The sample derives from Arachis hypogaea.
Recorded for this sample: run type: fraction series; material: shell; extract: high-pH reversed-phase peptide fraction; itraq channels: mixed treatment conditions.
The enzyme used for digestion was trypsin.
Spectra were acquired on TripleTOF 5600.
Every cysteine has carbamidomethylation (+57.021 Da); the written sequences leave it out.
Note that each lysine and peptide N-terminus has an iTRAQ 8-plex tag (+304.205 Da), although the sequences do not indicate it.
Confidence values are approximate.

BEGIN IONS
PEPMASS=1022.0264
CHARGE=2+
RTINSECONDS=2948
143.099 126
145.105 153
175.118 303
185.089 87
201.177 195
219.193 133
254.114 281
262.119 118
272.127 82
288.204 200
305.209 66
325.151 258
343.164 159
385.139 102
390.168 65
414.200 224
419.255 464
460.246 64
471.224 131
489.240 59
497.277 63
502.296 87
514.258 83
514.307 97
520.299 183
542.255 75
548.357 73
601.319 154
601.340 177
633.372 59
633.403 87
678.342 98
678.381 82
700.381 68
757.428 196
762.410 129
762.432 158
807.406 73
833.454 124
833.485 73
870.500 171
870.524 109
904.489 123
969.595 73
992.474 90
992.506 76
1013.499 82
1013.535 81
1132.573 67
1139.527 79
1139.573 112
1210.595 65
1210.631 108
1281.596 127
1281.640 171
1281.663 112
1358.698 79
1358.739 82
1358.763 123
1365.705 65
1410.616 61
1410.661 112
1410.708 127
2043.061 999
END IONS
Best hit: NTLEAAFNAEFNEIR (confident)
Mods: only the fixed ones; Molecular formula: C83[13C]7H139N24[15N]O29; Precursor error: +0.3 ppm; Matched intensity: 29%; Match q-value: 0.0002
Peak annotations: {"y1": 175.118, "y2": 288.204, "y6": 807.406, "y8": 992.474, "y9": 1139.527, "y10": 1210.595, "y11": 1281.640, "y12": 1410.661, "b1": 419.255, "b2": 520.299, "b4": 762.432, "b5": 833.454, "b6": 904.489, "b10": 1365.705, "y4-NH3": 514.258, "b2-H2O": 502.296, "parent-NH3^2": 1013.499, "cleaved tag": 305.209}